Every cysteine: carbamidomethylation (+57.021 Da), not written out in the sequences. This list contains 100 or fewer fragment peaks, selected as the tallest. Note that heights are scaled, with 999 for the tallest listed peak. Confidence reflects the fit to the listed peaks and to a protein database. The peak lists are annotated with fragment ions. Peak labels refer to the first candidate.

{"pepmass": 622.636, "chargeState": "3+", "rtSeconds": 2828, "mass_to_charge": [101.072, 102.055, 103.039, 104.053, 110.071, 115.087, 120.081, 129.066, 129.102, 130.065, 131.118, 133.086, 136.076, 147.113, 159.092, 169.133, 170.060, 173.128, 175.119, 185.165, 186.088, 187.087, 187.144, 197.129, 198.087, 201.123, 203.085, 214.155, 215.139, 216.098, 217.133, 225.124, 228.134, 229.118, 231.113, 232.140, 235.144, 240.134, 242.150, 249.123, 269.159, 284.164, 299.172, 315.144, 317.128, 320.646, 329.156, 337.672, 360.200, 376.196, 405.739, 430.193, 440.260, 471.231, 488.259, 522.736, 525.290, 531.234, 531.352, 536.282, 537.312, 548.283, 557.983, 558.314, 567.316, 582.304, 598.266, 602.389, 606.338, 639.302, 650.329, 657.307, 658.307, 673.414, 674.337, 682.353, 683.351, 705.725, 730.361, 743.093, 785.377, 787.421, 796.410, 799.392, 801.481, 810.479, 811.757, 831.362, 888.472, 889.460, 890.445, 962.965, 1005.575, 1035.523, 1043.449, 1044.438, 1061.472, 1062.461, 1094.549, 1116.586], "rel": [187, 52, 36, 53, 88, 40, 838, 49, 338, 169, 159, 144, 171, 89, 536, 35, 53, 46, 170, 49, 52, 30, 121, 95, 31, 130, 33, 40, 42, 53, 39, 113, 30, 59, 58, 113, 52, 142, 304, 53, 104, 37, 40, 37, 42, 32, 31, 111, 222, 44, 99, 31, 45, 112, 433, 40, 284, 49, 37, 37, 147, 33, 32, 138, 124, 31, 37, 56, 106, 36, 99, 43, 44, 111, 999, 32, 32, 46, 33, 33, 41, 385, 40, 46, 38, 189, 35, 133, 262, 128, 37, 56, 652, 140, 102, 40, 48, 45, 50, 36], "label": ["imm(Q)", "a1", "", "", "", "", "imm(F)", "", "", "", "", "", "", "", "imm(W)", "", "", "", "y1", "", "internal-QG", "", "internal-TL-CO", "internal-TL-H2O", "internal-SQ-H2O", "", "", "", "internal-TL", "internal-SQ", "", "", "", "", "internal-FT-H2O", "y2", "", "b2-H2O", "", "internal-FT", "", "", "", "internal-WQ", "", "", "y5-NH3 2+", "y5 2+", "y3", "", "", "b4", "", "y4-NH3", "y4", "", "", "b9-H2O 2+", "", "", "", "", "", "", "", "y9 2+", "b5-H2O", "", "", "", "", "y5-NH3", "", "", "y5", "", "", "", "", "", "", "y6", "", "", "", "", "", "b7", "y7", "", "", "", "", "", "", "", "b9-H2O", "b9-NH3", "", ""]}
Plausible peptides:
- EKGDWSQFTLWQQGR, very high, 99%
PTMs: none
Intensity explained: 48%
Protein match: Aspartyl/asparaginyl beta-hydroxylase (ASPH, Q12797)
Protein positions: 621-635
Taxon: Homo sapiens
Measured neutral mass: 1864.886 Da
Residues the ladder does not order: E1-D4, W5-S6

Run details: The biological source of the sample is Homo sapiens. Digestion enzyme: trypsin. Fragmentation type: HCD.